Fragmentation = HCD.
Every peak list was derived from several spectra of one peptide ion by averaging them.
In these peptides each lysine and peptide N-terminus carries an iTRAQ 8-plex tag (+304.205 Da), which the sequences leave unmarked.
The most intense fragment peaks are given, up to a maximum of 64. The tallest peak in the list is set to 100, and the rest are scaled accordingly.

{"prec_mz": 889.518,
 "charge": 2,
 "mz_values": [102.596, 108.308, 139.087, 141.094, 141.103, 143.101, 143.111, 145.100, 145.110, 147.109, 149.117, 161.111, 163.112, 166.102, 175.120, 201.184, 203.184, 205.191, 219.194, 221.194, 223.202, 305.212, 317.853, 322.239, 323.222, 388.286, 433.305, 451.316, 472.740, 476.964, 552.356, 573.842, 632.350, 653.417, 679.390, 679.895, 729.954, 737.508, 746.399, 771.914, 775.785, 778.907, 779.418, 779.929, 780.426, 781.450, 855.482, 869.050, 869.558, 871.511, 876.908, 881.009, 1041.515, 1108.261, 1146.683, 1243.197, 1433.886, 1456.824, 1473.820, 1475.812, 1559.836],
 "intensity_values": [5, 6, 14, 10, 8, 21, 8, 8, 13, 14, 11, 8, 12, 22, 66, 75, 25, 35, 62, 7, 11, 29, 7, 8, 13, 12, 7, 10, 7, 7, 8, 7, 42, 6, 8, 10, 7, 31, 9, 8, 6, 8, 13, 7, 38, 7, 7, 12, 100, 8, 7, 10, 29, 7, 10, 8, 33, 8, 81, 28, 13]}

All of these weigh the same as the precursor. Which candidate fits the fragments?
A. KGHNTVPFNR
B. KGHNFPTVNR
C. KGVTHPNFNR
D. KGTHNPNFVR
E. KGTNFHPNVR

Answer: D
In terms of matched b and y ions, the counts are 6 for A, 3 for B, 3 for C, 8 for D and 3 for E.

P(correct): 0.99
Fragment matches:
mz,ion
175.12,y1
305.21,cleaved tag
573.84,b5 2+
632.35,y5
679.39,b7 2+
679.90,b7 2+ iso1
737.51,b1
746.40,y6
881.01,prec-NH3 2+
1041.52,y9
1146.68,b5